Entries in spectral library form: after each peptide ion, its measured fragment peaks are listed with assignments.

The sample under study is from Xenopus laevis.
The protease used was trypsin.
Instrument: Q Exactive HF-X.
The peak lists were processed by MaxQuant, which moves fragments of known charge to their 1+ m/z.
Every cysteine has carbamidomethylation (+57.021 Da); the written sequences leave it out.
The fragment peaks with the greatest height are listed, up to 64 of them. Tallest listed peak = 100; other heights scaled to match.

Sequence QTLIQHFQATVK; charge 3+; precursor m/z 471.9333
101.071 (33)[a1] 102.055 (7) 110.072 (87)[imm H]
120.081 (36)[imm F] 129.102 (86)[y1-18] 130.086 (51)[y1-17]
136.076 (45) 140.071 (29) 147.113 (74)[y1]
173.129 (11) 174.160 (8) 175.119 (18)
179.048 (7) 180.102 (9) 184.108 (11)
185.092 (24) 187.145 (14)[internal TL-28] 194.093 (6)
197.128 (10)[internal TL-18] 199.181 (22)[internal LI-28] 202.119 (7)[a2]
212.104 (13)[b2-18] 213.087 (15)[b2-17] 215.139 (10)[internal TL]
221.103 (11) 225.098 (9) 227.175 (7)[internal LI]
242.150 (11)[internal IQ] 246.182 (22)[y2] 248.114 (7)
249.098 (20) 255.145 (27) 272.171 (8)
276.133 (7)[internal FQ] 280.165 (12) 301.629 (9)
325.187 (10)[b3-18] 347.228 (8)[y3] 379.207 (7)[internal IQH]
401.216 (8) 411.260 (6) 413.193 (9)[internal QHF]
418.267 (14)[y4] 438.271 (12)[b4-18] 460.260 (7)
462.241 (8) 524.224 (7) 529.299 (7)[y5-17]
546.324 (18)[y5] 566.329 (21)[b5-18] 630.347 (7)
672.407 (8) 693.393 (64)[y6] 703.388 (28)[b6-18]
830.451 (100)[y7] 850.458 (15)[b7-18] 941.490 (64)[y8-17]
958.505 (6)[y8] 978.515 (45)[b8-18] 1049.552 (27)[b9-18]
1071.597 (22)[y9] 1132.588 (24) 1184.679 (11)[y10]
1395.773 (36)
Confidence in the match: 99%

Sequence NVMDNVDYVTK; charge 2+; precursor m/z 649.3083
102.055 (3) 104.053 (6)[imm M] 110.072 (5)
120.081 (10) 127.086 (5) 129.102 (16)[y1-18]
130.065 (2) 130.086 (3)[y1-17] 136.076 (11)[imm Y]
141.102 (10) 143.118 (1) 147.113 (9)[y1]
155.118 (3) 159.092 (3) 169.097 (14)
171.112 (5) 174.055 (1) 174.160 (3)
175.119 (6) 181.133 (1) 185.092 (1)
185.165 (2) 186.124 (100)[a2] 187.087 (1)
187.107 (1) 201.123 (2)[internal VT] 203.121 (4)
214.119 (29)[b2] 215.139 (2) 230.077 (2)[internal DN]
242.187 (3) 244.166 (1) 248.160 (11)[y2]
261.124 (2) 263.138 (2)[internal YV] 279.098 (2)[internal DY]
301.635 (10) 322.187 (2) 329.145 (3)[internal DNV]
345.158 (2)[b3] 347.228 (6)[y3] 361.116 (4)[internal MDN]
378.165 (4)[internal VDY] 444.172 (4)[internal DNVD] 447.253 (2)
460.185 (2)[b4] 510.293 (14)[y4] 575.213 (5)
607.232 (3) 625.319 (9)[y5] 706.304 (2)
724.388 (3)[y6] 738.277 (7) 742.277 (2)
777.389 (1) 837.348 (1) 838.430 (7)[y7]
863.472 (1) 873.447 (2) 916.379 (3)
953.456 (17)[y8] 1084.496 (37)[y9] 1193.553 (4)
1297.620 (17)
Confidence in the match: 99%

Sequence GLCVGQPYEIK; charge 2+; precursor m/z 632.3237
101.071 (31)[imm Q] 102.055 (8)[imm E] 110.072 (14)
120.081 (17) 129.102 (34)[y1-18] 130.086 (8)[y1-17]
133.043 (100)[imm C(cam)] 136.076 (17)[imm Y] 143.118 (55)[a2]
147.113 (28)[y1] 159.113 (8) 169.097 (8)
171.113 (22)[b2] 173.128 (9) 175.119 (8)
197.129 (18) 214.138 (7) 225.123 (15)
228.135 (12) 229.155 (81) 232.111 (48)
233.129 (12) 240.134 (29) 246.128 (8)
260.106 (21) 260.197 (15)[y2] 261.124 (14)
303.149 (7)[a3] 321.166 (7) 322.188 (10)
331.143 (46)[b3] 339.203 (10) 349.161 (10)
353.182 (53) 370.208 (13) 389.148 (11)
389.239 (11)[y3] 390.167 (38)[internal PYE] 422.204 (19)
445.190 (7) 462.246 (15) 480.228 (10)
503.249 (10)[internal PYEI] 513.214 (14) 519.268 (11)
575.246 (7) 576.288 (57) 638.289 (17)
649.356 (83)[y5] 675.378 (7) 688.265 (10)
689.375 (17) 715.373 (9) 760.386 (7)[y6-17]
762.377 (11) 803.438 (11) 834.435 (88)[y7]
849.402 (20) 911.402 (7) 933.503 (42)[y8]
960.447 (8) 1063.556 (10) 1093.531 (19)[y9]
1201.578 (8)
Confidence in the match: 99%